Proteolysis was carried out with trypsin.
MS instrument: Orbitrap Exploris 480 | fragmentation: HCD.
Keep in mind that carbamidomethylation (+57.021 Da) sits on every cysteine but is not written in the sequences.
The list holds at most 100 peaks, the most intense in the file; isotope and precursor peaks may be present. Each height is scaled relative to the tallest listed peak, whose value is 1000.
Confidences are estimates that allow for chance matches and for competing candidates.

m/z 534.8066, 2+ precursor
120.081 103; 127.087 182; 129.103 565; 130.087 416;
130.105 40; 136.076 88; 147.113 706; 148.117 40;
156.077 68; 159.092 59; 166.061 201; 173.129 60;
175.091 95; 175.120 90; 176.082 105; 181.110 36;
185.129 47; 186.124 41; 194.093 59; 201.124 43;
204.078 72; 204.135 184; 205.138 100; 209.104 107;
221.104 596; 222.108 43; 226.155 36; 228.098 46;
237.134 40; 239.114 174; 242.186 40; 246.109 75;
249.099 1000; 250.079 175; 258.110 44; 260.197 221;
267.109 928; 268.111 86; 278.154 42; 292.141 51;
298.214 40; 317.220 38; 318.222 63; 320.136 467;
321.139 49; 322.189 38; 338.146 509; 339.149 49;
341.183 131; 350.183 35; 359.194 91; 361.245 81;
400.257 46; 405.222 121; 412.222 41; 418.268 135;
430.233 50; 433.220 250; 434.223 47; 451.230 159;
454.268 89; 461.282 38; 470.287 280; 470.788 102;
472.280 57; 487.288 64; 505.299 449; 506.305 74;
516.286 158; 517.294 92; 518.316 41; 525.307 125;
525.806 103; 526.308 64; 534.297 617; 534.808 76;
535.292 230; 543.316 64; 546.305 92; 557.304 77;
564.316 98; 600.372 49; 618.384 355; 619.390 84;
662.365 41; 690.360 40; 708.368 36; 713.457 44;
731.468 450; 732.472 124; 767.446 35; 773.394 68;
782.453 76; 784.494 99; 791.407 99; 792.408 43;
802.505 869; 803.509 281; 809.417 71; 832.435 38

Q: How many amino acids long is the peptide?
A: The peptide is 10 residues long.

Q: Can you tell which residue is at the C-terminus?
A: K (lysine).

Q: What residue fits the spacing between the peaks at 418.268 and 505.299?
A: That is a gap of 87.031, so it matches serine (S) (residue mass 87.032).

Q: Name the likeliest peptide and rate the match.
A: EHALISGTIK
How sure: 99%
Other possibilities: n/a

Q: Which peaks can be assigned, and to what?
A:
ion	m/z
y1	147.113
y2	260.197
y3	361.245
y4	418.268
y5	505.299
y6	618.384
y7	731.468
y8	802.505
y9^2	470.287
b2	267.109
b3	338.146
b4	451.230
b5	564.316
b7	708.368
b8	809.417
y1-H2O	129.103
y1-NH3	130.087
y2-H2O	242.186
y4-H2O	400.257
y5-H2O	487.288
y6-H2O	600.372
y7-H2O	713.457
y8-H2O	784.494
y9-H2O^2	461.282
b2-H2O	249.099
b3-H2O	320.136
b4-H2O	433.220
b5-H2O	546.305
b7-H2O	690.360
b8-H2O	791.407
a2	239.114
precursor^2	534.808
internal-IS-CO	173.129
internal-HA-CO	181.110
internal-AL	185.129
internal-IS	201.124
internal-HA	209.104
internal-SGT-H2O	228.098
internal-SGT	246.109
internal-ALI	298.214
internal-HAL	322.189
internal-ISGT	359.194
y1-H2O M+1	130.105
y1 M+1	148.117
b2 M+1	268.111
b3-H2O M+1	321.139
b3 M+1	339.149
b4-H2O M+1	434.223
y9^2 M+1	470.788
y5 M+1	506.305
y6 M+1	619.390
y7 M+1	732.472
b8-H2O M+1	792.408
y8 M+1	803.509

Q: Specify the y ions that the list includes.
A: y1, y2, y3, y4, y5, y6, y7, y8 and y9.

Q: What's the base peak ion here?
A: The m/z 249.099 peak is b2-H2O, meaning the first 2 residues (EH), charge 1+ after loss of water.